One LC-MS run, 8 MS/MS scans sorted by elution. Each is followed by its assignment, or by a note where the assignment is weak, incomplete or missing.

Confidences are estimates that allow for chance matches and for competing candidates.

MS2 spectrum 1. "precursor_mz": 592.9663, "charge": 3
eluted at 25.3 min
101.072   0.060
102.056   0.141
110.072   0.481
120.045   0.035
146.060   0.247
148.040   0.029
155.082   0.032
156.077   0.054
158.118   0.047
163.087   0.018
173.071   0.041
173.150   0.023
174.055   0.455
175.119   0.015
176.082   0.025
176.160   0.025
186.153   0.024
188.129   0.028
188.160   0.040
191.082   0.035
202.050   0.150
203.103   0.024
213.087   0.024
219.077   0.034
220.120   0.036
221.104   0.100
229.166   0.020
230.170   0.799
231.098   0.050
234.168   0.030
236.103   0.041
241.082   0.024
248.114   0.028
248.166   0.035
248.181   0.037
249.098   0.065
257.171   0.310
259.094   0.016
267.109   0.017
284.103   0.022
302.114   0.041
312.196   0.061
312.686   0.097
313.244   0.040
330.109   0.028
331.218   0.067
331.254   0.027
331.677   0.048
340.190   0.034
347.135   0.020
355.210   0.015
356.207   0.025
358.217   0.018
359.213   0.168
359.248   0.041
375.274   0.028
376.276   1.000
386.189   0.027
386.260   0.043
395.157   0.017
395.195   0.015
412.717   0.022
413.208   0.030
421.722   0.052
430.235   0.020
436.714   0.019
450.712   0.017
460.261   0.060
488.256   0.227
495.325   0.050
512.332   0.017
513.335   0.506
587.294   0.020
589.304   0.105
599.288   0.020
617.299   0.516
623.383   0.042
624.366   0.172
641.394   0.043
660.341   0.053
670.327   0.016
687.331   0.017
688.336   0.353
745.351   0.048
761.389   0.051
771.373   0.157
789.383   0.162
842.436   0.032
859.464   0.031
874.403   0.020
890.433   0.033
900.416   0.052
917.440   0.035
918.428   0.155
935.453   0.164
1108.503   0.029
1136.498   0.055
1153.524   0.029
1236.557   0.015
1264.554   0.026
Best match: (tmt)-EEEATEW(diox)QHK(tmt) - good
Chemical formula: C71[13C]8H119N17[15N]2O27
Theoretical neutral mass: 1775.8732 Da
Intensity explained: 70%
Order not fixed by the main ion series: none
Marked peaks: 101.072 Q immonium | 102.056 E immonium | 110.072 H immonium | 203.103 TE-CO internal | 213.087 TE-H2O internal | 230.170 cleaved tag | 231.098 TE internal | 241.082 EE-H2O internal | 257.171 y2 2+ | 259.094 EE internal | 312.686 y3-NH3 2+ | 331.218 a1 | 347.135 W(diox)Q internal | 359.213 b1 | 359.248 y1-NH3 | 376.276 y1 | 421.722 y4-NH3 2+ | 430.235 y4 2+ | 460.261 a2 | 488.256 b2 | 495.325 y2-H2O | 513.335 y2 | 587.294 p-NH3 3+ | 589.304 a3 | 599.288 b3-H2O | 617.299 b3 | 623.383 y3-H2O | 624.366 y3-NH3 | 641.394 y3 | 660.341 a4 | 670.327 b4-H2O | 688.336 b4 | 761.389 a5 | 771.373 b5-H2O | 789.383 b5 | 842.436 y4-NH3 | 859.464 y4 | 890.433 a6 | 900.416 b6-H2O | 918.428 b6 | 1108.503 a7 | 1136.498 b7 | 1236.557 a8 | 1264.554 b8

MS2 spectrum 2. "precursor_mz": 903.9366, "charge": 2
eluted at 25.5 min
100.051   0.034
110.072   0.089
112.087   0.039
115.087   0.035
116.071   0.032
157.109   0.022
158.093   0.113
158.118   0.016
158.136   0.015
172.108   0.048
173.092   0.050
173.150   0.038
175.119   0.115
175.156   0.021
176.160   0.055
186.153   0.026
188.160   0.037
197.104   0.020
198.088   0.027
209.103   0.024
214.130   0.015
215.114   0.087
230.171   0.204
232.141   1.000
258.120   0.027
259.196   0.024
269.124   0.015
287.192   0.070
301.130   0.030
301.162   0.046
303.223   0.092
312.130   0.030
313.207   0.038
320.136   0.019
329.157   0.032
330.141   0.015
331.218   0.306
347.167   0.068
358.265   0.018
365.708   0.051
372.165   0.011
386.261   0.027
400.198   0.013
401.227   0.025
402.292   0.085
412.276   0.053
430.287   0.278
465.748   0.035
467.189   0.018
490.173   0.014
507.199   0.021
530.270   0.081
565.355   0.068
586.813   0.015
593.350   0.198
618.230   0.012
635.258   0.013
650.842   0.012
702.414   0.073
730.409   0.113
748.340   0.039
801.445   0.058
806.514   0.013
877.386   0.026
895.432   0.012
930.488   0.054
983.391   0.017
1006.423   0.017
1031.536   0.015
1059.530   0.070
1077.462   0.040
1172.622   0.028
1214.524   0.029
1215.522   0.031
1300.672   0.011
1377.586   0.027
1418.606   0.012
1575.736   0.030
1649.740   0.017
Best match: no confident match

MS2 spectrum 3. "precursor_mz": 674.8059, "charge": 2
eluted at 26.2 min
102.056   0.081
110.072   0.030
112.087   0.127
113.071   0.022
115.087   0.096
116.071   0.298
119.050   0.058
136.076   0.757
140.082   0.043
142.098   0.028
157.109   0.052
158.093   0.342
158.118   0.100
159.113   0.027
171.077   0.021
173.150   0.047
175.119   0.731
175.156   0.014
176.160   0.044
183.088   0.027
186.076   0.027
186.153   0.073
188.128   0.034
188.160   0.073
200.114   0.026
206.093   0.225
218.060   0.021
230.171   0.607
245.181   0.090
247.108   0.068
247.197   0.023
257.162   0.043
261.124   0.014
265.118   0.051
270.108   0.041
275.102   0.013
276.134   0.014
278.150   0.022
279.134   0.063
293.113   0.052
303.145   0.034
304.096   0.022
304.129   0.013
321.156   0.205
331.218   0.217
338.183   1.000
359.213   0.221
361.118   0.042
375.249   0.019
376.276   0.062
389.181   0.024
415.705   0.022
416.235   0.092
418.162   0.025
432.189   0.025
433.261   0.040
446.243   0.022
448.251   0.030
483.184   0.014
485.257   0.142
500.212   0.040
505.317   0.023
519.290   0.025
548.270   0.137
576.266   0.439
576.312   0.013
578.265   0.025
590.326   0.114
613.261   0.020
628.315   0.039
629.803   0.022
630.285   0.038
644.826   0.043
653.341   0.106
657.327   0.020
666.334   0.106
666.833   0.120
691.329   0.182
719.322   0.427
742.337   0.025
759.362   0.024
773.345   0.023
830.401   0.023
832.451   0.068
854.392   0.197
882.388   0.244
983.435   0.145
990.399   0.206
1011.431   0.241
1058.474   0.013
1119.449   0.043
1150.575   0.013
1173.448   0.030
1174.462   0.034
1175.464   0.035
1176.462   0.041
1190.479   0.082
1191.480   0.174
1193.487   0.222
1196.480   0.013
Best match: (tmt)-EGC(cam)E(me)YEYR - good
Chemical formula: C55[13C]4H86N13[15N]O20S
Theoretical neutral mass: 1347.5968 Da
Intensity explained: 65%
Order not fixed by the main ion series: none
Marked peaks: 102.056 E immonium | 112.087 R-NH3 immonium | 136.076 Y immonium | 157.109 y1-H2O | 158.093 y1-NH3 | 175.119 y1 | 218.060 GC(cam) internal | 230.171 cleaved tag | 265.118 YE-CO internal | 275.102 YE-H2O internal | 293.113 YE internal | 304.096 C(cam)E(me) internal | 321.156 y2-NH3 | 331.218 a1 | 338.183 y2 | 359.213 b1 | 361.118 GC(cam)E(me) internal | 416.235 b2 | 548.270 a3 | 576.266 b3 | 613.261 y4-NH3 | 630.285 y4 | 691.329 a4 | 719.322 b4 | 773.345 y5 | 854.392 a5 | 882.388 b5 | 983.435 a6 | 990.399 y7 | 1011.431 b6

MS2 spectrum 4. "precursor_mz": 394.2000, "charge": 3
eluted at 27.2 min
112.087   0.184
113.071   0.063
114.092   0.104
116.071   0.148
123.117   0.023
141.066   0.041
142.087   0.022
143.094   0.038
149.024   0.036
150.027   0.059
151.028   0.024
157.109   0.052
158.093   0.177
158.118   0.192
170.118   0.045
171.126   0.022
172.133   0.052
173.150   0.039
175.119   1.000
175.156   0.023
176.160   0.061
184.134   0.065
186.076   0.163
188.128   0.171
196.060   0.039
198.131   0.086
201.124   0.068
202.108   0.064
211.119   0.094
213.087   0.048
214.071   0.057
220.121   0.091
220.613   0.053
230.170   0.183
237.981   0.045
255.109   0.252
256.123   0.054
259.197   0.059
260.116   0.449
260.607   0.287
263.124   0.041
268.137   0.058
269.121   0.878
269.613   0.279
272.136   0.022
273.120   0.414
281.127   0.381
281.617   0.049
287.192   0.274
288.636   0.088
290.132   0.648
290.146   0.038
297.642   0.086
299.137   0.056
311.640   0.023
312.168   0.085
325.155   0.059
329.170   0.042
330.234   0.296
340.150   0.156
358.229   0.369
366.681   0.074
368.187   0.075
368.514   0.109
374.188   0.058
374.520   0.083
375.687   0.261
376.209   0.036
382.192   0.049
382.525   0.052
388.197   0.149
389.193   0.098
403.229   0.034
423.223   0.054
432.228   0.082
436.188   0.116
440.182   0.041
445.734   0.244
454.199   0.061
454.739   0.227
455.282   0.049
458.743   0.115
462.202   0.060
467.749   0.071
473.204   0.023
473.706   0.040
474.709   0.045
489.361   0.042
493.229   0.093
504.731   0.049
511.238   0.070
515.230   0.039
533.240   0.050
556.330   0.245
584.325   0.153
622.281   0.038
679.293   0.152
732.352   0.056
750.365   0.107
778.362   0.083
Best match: no confident match

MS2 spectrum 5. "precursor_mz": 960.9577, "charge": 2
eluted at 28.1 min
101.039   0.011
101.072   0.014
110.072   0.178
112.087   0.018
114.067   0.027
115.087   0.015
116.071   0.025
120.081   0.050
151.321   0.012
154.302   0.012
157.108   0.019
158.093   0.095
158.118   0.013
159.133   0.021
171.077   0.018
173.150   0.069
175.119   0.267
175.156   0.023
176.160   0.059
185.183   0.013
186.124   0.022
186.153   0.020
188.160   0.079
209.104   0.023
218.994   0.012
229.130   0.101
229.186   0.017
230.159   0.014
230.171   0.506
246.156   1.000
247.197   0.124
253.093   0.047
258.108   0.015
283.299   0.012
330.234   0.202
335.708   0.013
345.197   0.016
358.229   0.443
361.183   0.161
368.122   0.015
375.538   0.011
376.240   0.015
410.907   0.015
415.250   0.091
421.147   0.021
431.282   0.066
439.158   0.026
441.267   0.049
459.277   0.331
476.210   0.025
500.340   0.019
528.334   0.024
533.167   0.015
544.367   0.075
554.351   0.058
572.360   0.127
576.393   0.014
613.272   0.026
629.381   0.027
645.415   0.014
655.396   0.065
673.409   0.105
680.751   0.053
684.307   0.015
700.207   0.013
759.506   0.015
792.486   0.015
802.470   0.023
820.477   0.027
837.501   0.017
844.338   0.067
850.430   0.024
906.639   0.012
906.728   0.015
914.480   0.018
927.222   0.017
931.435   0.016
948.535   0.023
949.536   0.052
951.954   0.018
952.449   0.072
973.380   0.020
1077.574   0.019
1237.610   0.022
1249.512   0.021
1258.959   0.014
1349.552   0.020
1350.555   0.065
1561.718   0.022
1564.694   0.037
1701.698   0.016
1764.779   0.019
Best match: (tmt)-QTITFQEC(cam)AHDDAR - firm
Chemical formula: C77[13C]4H126N23[15N]O28S
Theoretical neutral mass: 1919.8999 Da
Intensity explained: 77%
Order not fixed by the main ion series: none
Marked peaks: 101.072 Q immonium | 110.072 H immonium | 112.087 R-NH3 immonium | 120.081 F immonium | 157.108 y1-H2O | 158.093 y1-NH3 | 175.119 y1 | 209.104 AH internal | 229.130 y2-NH3 | 230.171 cleaved tag | 246.156 y2 | 253.093 HD internal | 258.108 QE internal | 330.234 a1 | 358.229 b1 | 361.183 y3 | 368.122 HDD internal | 431.282 a2 | 439.158 AHDD internal | 441.267 b2-H2O | 459.277 b2 | 476.210 y4 | 544.367 a3 | 554.351 b3-H2O | 572.360 b3 | 613.272 y5 | 645.415 a4 | 655.396 b4-H2O | 673.409 b4 | 684.307 y6 | 792.486 a5 | 802.470 b5-H2O | 820.477 b5 | 844.338 y7 | 948.535 b6 | 951.954 p-H2O 2+ | 952.449 p-NH3 2+ | 973.380 y8 | 1077.574 b7 | 1237.610 b8 | 1349.552 y11

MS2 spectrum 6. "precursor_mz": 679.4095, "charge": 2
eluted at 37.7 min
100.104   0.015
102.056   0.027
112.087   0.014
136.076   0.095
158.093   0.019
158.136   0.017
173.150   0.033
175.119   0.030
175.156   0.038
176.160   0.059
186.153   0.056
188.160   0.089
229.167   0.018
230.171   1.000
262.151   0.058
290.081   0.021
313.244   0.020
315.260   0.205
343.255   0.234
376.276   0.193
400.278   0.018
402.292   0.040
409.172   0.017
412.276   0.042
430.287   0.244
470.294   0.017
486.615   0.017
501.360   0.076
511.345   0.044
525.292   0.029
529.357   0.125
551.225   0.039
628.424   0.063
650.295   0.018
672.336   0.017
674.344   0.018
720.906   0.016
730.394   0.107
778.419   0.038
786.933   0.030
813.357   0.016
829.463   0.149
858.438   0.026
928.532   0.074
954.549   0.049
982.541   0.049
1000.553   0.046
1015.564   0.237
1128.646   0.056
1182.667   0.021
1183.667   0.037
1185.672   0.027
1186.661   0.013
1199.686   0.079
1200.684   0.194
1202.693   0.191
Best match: (tmt)-LSVVD(-h2o)QEK(tmt) - fair / (tmt)-LSVVDQE(-h2o)K(tmt) - speculative
Marked peaks for the leading candidate: 102.056 E immonium | 230.171 cleaved tag | 315.260 a1 | 343.255 b1 | 376.276 y1 | 402.292 a2 | 412.276 b2-H2O | 430.287 b2 | 501.360 a3 | 511.345 b3-H2O | 529.357 b3 | 628.424 b4 | 730.394 y4 | 829.463 y5 | 928.532 y6 | 954.549 a7 | 982.541 b7 | 1015.564 y7

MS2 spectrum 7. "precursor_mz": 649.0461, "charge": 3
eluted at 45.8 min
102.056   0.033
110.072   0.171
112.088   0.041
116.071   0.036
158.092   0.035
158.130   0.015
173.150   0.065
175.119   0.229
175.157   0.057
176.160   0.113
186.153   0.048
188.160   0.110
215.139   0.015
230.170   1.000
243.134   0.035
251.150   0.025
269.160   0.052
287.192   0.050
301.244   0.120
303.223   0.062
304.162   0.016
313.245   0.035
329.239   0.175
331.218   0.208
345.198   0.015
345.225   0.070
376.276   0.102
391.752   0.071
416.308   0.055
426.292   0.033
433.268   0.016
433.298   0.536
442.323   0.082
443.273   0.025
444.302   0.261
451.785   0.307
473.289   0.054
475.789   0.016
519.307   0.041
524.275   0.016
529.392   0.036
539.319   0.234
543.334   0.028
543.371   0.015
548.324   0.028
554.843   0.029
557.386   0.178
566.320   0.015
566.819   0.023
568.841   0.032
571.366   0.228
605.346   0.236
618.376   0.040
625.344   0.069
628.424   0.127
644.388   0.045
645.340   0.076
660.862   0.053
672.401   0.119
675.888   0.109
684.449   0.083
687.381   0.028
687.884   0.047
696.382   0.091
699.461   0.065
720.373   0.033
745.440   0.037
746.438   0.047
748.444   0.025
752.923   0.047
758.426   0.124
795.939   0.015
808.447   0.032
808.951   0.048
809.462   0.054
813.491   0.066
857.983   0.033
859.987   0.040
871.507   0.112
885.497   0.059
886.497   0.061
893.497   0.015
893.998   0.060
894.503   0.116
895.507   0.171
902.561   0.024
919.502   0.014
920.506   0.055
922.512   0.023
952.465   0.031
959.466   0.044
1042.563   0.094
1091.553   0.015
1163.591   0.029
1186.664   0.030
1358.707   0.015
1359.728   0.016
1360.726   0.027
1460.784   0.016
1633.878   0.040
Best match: (tmt)-VLELENDLQK(tmt)ER with an M+1 precursor - firm
Chemical formula: C79[13C]8H148N20[15N]2O27
Theoretical neutral mass: 1943.1093 Da
Intensity explained: 35%
Order not fixed by the main ion series: N6-D7, L8-K10
Marked peaks: 102.056 E immonium | 112.088 R-NH3 immonium | 158.092 y1-NH3 | 175.119 y1 | 230.170 cleaved tag | 301.244 a1 | 304.162 y2 | 329.239 b1 | 442.323 b2 | 443.273 y5-NH3 2+ | 451.785 y5 2+ | 543.371 a3 | 566.320 y7 2+ | 566.819 y7 2+ isotope | 571.366 b3 | 644.388 y3-NH3 | 684.449 b4 | 687.381 y9 2+ | 687.884 y9 2+ isotope | 808.447 y11 2+ | 808.951 y11 2+ isotope | 813.491 b5 | 902.561 y5 | 1042.563 b7

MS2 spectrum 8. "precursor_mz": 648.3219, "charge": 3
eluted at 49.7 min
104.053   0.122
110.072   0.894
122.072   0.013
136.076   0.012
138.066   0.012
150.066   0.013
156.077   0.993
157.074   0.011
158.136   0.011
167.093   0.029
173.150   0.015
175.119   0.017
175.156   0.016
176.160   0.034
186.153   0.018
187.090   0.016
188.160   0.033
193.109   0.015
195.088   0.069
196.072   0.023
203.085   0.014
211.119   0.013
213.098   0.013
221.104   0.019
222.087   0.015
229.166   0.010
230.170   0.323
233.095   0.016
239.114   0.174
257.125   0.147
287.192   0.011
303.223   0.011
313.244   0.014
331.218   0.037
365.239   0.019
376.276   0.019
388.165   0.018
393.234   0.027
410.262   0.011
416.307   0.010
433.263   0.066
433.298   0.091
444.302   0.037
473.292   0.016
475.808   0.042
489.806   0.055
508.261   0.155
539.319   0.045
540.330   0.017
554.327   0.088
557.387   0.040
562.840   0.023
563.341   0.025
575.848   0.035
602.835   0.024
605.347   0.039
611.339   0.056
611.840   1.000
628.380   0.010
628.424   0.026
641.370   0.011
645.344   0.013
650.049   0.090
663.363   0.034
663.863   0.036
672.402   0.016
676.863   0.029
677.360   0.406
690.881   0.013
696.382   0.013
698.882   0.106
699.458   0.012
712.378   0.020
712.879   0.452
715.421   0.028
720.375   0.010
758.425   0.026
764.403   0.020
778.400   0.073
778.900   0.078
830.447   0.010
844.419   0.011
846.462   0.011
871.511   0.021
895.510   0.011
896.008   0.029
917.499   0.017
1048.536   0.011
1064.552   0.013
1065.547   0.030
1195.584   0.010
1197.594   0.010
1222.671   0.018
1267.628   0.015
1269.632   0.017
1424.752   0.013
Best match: (tmt)-YDK(tmt)IEDMAMMTH - firm
Chemical formula: C78[13C]8H137N17[15N]2O25S3
Theoretical neutral mass: 1941.9404 Da
Intensity explained: 76%
Order not fixed by the main ion series: none
Marked peaks: 104.053 M immonium | 110.072 H immonium | 136.076 Y immonium | 138.066 y1-H2O | 156.077 y1 | 203.085 MA internal | 230.170 cleaved tag | 233.095 MT internal | 239.114 y2-H2O | 257.125 y2 | 365.239 a1 | 388.165 y3 | 393.234 b1 | 433.263 b3 2+ | 473.292 DK(tmt) internal | 489.806 b4 2+ | 508.261 b2 | 554.327 b5 2+ | 602.835 b6-H2O 2+ | 611.840 b6 2+ | 677.360 b7 2+ | 712.879 b8 2+ | 715.421 DK(tmt)IE internal | 778.400 b9 2+ | 778.900 b9 2+ isotope | 1222.671 b6 | 1424.752 b8

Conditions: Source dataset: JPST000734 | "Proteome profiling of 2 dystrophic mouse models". The sample material stems from Mus musculus. The sample: strain: C57BL/6 background; material: tibialis anterior muscle; health: mixed: healthy and Duchenne muscular dystrophy models; time: 16 weeks of age; multiplexed genotypes: wild type, mdx, mdx52 (3 mice each); fraction: IEF fraction 47. Proteolytic enzyme: trypsin. MS instrument: Q Exactive | fragmentation: HCD.